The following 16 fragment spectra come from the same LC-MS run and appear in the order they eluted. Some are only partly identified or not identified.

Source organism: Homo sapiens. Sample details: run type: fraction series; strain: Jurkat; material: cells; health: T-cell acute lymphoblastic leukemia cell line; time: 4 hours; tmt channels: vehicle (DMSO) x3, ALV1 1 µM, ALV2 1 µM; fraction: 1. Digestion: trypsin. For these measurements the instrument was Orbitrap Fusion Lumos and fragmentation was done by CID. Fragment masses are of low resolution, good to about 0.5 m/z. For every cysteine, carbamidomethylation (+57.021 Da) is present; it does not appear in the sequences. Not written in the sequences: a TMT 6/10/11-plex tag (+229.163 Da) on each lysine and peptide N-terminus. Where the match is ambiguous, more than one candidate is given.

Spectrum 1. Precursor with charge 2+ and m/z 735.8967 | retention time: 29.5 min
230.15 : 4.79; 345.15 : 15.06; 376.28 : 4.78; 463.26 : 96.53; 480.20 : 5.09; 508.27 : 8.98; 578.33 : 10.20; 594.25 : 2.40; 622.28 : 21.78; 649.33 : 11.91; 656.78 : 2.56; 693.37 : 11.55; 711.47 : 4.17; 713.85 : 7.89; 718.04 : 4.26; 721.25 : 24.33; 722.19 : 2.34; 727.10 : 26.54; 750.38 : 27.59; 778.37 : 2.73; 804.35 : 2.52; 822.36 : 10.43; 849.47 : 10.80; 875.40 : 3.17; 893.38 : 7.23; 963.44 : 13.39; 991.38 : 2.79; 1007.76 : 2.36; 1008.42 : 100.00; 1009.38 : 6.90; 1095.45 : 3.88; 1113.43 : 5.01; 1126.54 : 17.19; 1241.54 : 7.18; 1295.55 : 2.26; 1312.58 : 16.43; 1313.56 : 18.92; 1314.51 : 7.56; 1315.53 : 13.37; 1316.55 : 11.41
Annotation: none
Leading candidate: unidentified

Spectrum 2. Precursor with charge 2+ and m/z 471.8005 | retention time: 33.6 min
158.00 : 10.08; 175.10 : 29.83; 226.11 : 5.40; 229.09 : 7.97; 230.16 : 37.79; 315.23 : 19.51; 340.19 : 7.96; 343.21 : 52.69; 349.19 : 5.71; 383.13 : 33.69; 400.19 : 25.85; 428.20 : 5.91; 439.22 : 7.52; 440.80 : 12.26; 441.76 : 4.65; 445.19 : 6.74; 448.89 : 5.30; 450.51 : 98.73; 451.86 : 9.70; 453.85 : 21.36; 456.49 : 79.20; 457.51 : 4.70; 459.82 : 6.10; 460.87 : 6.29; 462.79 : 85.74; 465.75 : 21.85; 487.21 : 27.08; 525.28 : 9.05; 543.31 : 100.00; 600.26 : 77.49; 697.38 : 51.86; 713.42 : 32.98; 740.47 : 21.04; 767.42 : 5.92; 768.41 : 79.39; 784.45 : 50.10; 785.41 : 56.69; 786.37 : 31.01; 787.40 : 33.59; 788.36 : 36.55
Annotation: y1-17 158.00, y1 175.10, y2-17 229.09, a1 315.23, b1 343.21, y4 400.19, a2 428.20, b2-17 439.22, parent-18^2+ 462.79, y5 487.21, b3-18 525.28, b3 543.31, y6 600.26, b5 697.38, a6 740.47, b6 768.41
Leading candidate: LLSPGAR
Match probability: 80%
Alternative assignments: anything else (confidence 20%)

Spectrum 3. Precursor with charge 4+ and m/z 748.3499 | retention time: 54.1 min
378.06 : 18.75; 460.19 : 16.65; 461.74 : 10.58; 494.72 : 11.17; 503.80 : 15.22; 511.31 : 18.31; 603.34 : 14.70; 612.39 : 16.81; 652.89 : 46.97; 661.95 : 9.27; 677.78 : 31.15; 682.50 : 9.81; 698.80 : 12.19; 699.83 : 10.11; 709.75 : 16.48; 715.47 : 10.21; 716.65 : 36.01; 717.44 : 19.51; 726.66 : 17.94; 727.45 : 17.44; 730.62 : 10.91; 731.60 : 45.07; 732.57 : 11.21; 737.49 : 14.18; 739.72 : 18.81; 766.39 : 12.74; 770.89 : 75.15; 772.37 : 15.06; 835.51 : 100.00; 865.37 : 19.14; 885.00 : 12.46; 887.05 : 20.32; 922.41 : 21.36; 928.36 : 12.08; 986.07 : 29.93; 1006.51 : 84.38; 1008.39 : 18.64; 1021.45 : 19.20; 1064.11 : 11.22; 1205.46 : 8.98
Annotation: y11^2+ or b12^2+ 726.66
Leading candidate: M[+15.9949]AAPPGEYFSVGSQVSCRTCQEQR
Match probability: 45%
Alternative assignments: anything else (confidence 55%)

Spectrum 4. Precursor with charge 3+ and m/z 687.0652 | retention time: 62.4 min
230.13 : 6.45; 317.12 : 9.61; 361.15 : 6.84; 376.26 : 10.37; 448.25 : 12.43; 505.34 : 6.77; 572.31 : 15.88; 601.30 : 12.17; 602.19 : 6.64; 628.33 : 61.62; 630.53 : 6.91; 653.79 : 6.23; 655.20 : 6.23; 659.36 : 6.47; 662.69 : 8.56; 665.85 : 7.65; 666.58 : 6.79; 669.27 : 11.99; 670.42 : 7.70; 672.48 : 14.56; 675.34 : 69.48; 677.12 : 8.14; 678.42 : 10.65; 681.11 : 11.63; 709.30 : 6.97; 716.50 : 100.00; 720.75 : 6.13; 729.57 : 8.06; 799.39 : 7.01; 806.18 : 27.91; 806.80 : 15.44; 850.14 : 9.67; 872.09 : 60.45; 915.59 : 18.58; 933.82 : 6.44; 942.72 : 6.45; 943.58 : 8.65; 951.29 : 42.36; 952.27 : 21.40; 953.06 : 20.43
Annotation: b1 317.12, y1 376.26, b4 or b10^2+ 628.33, y4 675.34, parent-18^3+ 681.11, y11^2+ 716.50, y14^2+ 872.09, y6-17 943.58
Leading candidate: SPVDSGTILREPTTK
Match probability: 65%
Alternative assignments: anything else (confidence 35%)

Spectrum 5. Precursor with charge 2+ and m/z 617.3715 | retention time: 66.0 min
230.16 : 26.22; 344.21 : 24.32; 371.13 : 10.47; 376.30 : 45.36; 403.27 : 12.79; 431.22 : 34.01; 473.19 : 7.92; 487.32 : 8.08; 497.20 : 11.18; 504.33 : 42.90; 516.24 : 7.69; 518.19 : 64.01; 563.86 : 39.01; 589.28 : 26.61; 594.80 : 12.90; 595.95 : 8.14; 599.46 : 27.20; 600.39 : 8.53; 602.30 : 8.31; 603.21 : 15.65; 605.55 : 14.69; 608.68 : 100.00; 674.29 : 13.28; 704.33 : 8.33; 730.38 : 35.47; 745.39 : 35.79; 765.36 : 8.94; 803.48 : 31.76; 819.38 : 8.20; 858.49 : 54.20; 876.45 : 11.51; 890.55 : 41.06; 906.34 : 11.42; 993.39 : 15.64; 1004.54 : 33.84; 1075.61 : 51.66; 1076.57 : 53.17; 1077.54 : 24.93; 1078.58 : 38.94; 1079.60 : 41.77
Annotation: none
Leading candidate: none found

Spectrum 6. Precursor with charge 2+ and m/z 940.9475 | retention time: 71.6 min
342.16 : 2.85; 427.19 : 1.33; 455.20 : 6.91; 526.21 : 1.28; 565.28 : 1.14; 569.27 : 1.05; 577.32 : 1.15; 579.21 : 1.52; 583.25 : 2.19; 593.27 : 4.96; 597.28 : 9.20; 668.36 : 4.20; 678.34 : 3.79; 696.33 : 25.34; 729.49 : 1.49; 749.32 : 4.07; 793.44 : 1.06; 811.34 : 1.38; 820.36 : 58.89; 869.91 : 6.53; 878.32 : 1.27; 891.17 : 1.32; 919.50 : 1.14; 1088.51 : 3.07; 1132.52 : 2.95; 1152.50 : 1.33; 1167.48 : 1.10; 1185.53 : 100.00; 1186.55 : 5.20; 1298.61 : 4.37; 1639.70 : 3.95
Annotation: none
Leading candidate: no reliable match

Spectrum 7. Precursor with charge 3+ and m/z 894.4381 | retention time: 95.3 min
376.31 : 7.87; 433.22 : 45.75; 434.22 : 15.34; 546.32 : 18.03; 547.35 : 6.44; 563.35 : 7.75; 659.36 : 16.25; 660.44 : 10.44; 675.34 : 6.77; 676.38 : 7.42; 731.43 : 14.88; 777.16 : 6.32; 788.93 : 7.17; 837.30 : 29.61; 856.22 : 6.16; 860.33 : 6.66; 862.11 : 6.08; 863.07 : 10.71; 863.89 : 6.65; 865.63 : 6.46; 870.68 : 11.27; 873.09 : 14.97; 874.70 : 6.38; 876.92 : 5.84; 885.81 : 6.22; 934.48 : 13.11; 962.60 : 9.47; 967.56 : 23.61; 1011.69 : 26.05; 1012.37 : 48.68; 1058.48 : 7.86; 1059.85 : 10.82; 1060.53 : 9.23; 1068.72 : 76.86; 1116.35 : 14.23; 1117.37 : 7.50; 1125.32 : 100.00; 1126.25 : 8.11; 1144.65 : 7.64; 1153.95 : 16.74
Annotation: none
Leading candidate: none found

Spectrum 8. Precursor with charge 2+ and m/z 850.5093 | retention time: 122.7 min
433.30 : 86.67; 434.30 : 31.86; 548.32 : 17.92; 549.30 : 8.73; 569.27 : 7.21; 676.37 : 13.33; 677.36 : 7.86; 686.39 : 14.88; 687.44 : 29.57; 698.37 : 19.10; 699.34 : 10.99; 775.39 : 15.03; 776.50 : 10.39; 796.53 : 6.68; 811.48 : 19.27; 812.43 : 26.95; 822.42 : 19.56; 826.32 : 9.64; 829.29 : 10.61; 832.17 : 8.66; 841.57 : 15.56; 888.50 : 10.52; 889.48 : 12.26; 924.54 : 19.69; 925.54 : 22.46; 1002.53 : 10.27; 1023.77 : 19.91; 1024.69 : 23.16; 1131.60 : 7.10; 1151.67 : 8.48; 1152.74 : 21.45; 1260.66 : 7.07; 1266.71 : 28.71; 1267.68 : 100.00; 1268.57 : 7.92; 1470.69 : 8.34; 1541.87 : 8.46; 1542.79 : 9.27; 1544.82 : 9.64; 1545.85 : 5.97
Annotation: none
Leading candidate: none found

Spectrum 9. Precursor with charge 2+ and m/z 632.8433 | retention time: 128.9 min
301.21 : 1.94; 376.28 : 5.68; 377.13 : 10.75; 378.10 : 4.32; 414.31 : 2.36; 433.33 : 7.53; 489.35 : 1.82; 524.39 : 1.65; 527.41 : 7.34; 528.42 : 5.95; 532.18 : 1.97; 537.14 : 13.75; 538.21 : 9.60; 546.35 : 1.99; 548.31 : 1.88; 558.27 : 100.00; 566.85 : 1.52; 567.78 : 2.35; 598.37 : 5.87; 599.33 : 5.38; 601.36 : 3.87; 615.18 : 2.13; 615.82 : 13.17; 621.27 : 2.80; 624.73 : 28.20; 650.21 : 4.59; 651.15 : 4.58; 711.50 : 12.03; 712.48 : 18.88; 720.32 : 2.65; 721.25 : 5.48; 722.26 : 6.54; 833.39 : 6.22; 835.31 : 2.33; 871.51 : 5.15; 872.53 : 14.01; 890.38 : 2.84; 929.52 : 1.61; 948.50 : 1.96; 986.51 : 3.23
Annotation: none
Leading candidate: no reliable match

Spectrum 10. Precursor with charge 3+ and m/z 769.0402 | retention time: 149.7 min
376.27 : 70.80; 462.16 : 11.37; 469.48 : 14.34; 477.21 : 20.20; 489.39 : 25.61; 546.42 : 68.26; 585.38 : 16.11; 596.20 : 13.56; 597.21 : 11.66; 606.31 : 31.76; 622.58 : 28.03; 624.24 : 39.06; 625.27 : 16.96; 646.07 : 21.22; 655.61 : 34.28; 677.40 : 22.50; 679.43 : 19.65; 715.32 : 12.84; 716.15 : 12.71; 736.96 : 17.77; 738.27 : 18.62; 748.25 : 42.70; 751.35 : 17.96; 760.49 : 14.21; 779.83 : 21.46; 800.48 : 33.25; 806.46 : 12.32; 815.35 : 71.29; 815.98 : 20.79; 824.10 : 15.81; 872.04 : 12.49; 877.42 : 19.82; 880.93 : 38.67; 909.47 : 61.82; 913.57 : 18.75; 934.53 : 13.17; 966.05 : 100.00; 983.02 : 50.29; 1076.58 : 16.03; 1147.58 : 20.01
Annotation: none
Leading candidate: unknown

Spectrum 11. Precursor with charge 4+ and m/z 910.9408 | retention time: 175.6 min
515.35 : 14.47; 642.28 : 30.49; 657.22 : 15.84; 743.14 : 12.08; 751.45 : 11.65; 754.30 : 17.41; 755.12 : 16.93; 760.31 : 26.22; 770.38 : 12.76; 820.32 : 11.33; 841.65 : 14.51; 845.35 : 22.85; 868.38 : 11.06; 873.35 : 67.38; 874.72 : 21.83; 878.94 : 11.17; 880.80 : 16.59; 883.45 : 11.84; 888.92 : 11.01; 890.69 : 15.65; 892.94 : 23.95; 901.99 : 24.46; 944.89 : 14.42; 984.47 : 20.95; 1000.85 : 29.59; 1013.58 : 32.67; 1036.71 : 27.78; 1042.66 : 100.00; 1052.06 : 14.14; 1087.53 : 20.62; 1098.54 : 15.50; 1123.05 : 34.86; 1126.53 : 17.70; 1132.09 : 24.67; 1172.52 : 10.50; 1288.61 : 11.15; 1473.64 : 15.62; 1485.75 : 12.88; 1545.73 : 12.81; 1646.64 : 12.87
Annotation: none
Leading candidate: none found

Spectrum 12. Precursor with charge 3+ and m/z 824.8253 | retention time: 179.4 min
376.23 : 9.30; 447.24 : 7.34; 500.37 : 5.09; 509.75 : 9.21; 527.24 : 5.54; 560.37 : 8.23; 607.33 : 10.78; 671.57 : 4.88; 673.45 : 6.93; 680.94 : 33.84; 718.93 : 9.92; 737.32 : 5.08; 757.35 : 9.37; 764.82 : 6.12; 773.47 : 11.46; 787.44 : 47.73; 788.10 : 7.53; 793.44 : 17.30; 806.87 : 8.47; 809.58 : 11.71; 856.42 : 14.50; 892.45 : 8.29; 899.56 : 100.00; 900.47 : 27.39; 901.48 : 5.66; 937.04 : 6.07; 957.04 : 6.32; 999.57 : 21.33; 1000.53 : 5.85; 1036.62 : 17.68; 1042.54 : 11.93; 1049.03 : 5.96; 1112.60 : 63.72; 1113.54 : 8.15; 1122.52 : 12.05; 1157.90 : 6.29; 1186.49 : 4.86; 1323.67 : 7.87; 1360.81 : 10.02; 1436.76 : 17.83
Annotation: none
Leading candidate: unknown

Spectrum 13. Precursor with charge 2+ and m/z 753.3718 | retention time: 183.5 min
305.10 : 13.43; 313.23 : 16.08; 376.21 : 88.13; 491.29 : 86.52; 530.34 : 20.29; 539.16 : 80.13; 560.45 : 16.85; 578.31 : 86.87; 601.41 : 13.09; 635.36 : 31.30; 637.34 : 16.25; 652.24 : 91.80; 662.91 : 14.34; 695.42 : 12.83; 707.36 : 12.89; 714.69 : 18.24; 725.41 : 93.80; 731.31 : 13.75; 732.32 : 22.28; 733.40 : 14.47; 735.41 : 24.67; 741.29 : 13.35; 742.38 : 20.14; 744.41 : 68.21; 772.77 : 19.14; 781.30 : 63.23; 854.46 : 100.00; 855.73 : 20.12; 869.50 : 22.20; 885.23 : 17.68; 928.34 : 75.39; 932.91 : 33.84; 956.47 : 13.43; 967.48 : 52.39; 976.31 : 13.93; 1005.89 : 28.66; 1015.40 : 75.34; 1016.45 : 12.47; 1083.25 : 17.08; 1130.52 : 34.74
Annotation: none
Leading candidate: not identified

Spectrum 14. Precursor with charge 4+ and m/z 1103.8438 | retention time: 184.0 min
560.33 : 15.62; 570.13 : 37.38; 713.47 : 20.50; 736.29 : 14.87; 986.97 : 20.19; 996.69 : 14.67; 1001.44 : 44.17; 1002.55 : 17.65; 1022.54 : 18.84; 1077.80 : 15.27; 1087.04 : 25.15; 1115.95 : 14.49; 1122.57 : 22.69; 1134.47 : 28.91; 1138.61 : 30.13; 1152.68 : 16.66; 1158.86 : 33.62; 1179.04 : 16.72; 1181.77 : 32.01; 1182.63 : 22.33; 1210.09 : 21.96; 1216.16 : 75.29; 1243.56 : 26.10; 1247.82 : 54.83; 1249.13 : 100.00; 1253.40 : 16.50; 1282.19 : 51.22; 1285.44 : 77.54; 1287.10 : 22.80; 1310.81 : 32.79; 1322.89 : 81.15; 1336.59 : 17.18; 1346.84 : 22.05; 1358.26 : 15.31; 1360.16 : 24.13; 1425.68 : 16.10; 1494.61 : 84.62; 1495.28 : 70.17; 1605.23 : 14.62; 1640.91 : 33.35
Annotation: none
Leading candidate: no peptide assigned

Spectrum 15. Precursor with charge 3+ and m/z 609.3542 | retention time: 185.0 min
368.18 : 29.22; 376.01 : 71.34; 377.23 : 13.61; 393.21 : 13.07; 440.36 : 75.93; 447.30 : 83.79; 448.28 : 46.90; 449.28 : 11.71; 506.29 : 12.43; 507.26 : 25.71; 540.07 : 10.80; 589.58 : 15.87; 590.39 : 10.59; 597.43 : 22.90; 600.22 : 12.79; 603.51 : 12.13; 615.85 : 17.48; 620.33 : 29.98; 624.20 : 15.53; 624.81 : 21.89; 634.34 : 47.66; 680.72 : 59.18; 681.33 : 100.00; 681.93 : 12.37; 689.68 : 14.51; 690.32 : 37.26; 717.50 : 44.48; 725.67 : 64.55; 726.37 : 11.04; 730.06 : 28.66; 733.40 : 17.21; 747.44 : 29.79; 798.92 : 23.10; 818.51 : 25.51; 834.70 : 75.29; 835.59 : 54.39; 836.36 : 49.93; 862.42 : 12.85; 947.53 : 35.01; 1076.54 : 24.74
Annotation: y1 376.01, b1 393.21, b2 506.29, parent-18^3+ 603.51, b9^2+ 624.20, b3 634.34, y11^2+ 717.50, b11^2+ 725.67, b5 862.42
Leading candidate: YLQDLPTVSFGK
Match probability: 30%
Alternative assignments: ICVSM[+15.9949]QEKK (confidence 10%); anything else (confidence 60%)

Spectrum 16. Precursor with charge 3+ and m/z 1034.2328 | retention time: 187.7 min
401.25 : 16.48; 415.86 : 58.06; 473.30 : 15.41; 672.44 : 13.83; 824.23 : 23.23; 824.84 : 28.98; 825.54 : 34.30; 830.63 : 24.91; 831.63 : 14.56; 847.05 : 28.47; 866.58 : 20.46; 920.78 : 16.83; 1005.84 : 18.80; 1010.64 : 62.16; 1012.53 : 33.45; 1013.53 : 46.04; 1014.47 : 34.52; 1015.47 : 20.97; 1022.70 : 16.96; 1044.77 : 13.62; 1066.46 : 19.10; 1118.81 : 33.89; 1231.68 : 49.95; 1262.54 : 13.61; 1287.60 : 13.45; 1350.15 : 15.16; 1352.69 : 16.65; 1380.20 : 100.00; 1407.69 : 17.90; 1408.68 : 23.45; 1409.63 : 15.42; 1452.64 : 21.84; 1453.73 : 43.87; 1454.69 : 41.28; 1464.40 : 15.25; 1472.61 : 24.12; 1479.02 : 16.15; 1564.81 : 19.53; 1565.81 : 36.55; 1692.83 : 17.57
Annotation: y3^2+ 415.86, y4^2+ 473.30, y3 830.63, y3 13C 831.63, y11^2+ 847.05, y12^2+ 920.78, y16^2+ 1118.81, y7 1262.54, y22^2+ 1380.20, b12 1408.68, b12 13C 1409.63, y11 1692.83
Leading candidate: IPEAPAGPPSDFGLFLSDDDPKK
Match probability: 80%
Alternative assignments: anything else (confidence 20%)